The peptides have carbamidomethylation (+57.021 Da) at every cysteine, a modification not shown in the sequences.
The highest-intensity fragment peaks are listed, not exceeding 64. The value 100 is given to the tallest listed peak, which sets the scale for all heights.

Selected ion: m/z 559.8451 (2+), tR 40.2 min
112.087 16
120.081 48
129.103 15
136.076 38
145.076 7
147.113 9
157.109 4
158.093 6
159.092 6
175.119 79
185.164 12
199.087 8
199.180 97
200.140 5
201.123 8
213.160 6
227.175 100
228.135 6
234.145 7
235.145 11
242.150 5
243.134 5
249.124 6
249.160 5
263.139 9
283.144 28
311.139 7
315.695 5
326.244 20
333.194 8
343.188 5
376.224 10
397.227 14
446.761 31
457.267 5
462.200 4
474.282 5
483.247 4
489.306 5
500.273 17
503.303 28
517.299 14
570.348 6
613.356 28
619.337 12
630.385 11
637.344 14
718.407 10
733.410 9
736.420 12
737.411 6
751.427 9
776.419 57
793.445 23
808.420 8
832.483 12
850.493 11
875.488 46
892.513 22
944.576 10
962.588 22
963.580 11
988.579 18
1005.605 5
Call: LLVYLWRR 0.99
Mods: none
Elemental formula: C55H87N15O10
Precursor mass error: -0.3 ppm
Observed mass: 1117.676 Da
Peak assignments: 175.119 y1, 517.299 y3, 630.385 y4, 315.695 y4(2+), 793.445 y5, 397.227 y5(2+), 892.513 y6, 446.761 y6(2+), 1005.605 y7, 503.303 y7(2+), 227.175 b2, 326.244 b3, 489.306 b4, 944.576 b7, 157.109 y1-18, 158.093 y1-17, 500.273 y3-17, 613.356 y4-17, 776.419 y5-17, 875.488 y6-17, 988.579 y7-17, 199.180 a2, 185.164 internal LV-28, 213.160 internal LV, 235.145 internal VY-28, 263.139 internal VY, 343.188 internal WR, 376.224 internal LVY, 619.337 internal YLWR, 112.087 immonium R-17, 136.076 immonium Y, 159.092 immonium W

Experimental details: The sample: run type: standard. Fragmentation: HCD. No biological sample was used; the peptides were synthesised.